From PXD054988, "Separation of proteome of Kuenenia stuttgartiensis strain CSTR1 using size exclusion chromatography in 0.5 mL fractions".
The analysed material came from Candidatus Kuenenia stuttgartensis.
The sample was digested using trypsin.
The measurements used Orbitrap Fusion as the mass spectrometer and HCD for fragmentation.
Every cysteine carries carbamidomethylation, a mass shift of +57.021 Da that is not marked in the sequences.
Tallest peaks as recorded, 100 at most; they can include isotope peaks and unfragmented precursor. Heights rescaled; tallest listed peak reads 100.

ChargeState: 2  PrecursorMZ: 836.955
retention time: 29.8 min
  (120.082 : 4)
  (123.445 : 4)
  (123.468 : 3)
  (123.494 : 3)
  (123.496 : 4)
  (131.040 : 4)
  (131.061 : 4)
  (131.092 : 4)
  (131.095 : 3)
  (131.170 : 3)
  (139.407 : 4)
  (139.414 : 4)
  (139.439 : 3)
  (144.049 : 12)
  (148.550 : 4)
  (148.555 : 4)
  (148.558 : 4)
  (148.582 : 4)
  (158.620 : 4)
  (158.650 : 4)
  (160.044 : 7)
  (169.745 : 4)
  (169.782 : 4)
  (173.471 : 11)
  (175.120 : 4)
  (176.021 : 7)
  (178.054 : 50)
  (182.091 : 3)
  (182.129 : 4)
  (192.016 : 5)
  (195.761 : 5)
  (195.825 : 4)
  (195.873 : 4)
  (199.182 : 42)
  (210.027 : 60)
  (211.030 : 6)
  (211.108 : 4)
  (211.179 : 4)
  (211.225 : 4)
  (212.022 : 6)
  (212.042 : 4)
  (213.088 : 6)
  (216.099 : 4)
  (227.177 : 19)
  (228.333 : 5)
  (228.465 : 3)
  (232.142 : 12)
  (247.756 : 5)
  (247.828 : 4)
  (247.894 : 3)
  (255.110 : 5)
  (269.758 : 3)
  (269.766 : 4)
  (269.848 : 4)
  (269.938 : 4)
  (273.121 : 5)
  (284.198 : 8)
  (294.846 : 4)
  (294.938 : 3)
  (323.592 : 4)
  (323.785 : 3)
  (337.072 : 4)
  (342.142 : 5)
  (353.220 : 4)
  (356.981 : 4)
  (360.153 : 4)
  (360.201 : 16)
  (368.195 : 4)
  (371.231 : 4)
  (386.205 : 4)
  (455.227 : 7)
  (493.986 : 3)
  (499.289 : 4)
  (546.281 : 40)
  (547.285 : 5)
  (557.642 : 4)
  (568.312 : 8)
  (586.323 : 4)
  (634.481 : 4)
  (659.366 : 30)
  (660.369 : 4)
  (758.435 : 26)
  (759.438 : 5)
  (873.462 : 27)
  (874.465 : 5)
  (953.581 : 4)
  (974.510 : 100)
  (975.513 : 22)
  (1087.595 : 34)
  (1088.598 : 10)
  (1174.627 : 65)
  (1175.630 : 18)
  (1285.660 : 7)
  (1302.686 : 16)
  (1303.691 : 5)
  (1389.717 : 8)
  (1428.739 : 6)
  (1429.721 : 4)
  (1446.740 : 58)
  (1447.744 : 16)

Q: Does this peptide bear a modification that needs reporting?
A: No modifications to list.

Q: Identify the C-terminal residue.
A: Arginine, symbol R.

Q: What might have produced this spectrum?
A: LIGSQSITDVIWQGR (99%)

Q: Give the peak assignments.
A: 175.120: y1 | 232.142: y2 | 360.201: y3 | 546.281: y4 | 659.366: y5 | 758.435: y6 | 873.462: y7 | 974.510: y8 | 1087.595: y9 | 1174.627: y10 | 1302.686: y11 | 1389.717: y12 | 1446.740: y13 | 227.177: b2 | 284.198: b3 | 371.231: b4 | 499.289: b5 | 586.323: b6 | 1285.660: y11-NH3 | 1428.739: y13-H2O | 1429.721: y13-NH3 | 353.220: b4-H2O | 568.312: b6-H2O | 199.182: a2 | 216.099: int. SQ | 255.110: int. GSQ-H2O | 273.121: int. GSQ | 360.153: int. GSQS | 386.205: int. IGSQ | 547.285: y4 isotope | 660.369: y5 isotope | 759.438: y6 isotope | 874.465: y7 isotope | 975.513: y8 isotope | 1088.598: y9 isotope | 1175.630: y10 isotope | 1303.691: y11 isotope | 1447.744: y13 isotope

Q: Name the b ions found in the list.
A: b2, b3, b4, b5 and b6.

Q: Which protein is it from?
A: Uncharacterized protein (kustd1664, Q1PZ99, Kuenenia stuttgartiensis), residues 140 to 154; number of other genes with the same peptide: 1.